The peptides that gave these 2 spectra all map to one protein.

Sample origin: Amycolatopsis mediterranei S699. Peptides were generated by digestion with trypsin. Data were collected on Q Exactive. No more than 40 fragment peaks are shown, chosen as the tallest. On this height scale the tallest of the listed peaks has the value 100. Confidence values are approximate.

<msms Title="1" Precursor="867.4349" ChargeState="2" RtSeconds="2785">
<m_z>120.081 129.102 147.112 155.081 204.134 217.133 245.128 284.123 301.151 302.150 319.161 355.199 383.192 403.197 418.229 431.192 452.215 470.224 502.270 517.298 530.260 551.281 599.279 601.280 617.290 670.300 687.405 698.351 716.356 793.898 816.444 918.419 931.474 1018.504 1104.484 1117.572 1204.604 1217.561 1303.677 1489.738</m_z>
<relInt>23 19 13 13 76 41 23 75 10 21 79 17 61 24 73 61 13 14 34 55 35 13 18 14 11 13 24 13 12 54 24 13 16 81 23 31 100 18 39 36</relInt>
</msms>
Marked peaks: y1 147.112, y2 204.134, y3 319.161, y4 418.229, y5 517.298, y7 687.405, y8 816.444, y9 931.474, y10 1018.504, y11 1117.572, y12 1204.604, y13 1303.677, y15 1489.738, y16 2+ 793.898, b2 245.128, b3 302.150, b4 431.192, b5 530.260, b6 617.290, b7 716.356, b9 918.419, b11 1104.484, b12 1217.561, y1-H2O 129.102, y3-H2O 301.151, b6-H2O 599.279, b7-H2O 698.351, a2 217.133, a4 403.197, PG internal 155.081, PGE internal 284.123, PGEV internal 383.192, PGEVS internal 470.224, Imm-F 120.081
Sequence: FPGEVSVSDEGIVVDGK, almost certain, 99%

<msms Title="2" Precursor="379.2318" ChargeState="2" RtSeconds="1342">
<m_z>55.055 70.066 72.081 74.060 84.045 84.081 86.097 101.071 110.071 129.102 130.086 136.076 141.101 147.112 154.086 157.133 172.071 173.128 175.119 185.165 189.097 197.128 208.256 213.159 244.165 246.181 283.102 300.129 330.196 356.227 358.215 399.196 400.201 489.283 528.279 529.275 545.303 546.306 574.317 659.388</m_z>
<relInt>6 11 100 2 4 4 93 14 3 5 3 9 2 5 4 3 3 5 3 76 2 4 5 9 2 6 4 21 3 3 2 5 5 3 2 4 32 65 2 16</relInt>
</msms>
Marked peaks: y1 147.112, y2 246.181, y5 545.303, b2 213.159, y1-H2O 129.102, y1-NH3 130.086, y3-H2O 356.227, y5-NH3 528.279, a2 185.165, GN internal 172.071, GNQ internal 300.129, GNQV internal 399.196, Imm-V 72.081, Imm-Q-NH3 84.045, Imm-K-NH3 84.081, Imm-L/I 86.097, Imm-Q 101.071
Sequence: VIGNQVK, highly likely, 95%

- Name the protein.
  Glyceraldehyde-3-phosphate dehydrogenase (RAM_14220, A0A9R0NVE4).

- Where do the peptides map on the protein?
  FPGEVSVSDEGIVVDGK (55-71), VIGNQVK (301-307).

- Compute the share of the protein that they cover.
  The peptides cover 24 of the 334 residues, i.e. 7%.